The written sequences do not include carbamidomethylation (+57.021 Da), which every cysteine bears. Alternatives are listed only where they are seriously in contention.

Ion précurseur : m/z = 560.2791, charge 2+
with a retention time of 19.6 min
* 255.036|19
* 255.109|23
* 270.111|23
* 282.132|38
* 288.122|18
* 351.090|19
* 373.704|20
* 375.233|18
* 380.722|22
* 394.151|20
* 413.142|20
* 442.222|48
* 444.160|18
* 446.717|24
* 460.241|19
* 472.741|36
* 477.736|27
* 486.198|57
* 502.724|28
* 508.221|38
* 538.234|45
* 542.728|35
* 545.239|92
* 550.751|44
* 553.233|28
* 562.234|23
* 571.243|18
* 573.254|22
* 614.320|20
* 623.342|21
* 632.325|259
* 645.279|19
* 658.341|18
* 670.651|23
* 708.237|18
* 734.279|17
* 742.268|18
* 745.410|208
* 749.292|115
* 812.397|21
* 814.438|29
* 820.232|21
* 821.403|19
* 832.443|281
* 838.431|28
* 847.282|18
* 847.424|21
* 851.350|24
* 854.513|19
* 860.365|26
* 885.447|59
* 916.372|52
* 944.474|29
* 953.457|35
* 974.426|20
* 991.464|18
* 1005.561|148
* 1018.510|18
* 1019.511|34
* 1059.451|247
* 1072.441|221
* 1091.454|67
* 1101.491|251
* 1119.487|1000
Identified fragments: 632.33: y5, 745.41: y6, 832.44: y7, 1018.51: y9, 288.12: b3, 860.37: b8, 614.32: y5-H2O, 814.44: y7-H2O, 270.11: b3-H2O
ID: TGESIEENIK (prob. 0.99)
Mods: none
Theoretical neutral mass: 1118.5455 Da
Share of listed intensity explained: 21%
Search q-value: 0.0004
Measured neutral mass: 1118.544 Da

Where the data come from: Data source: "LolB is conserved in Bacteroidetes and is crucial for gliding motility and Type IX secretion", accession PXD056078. Biological source: Flavobacterium johnsoniae. Cleavage enzyme: trypsin. Spectra from timsTOF Pro.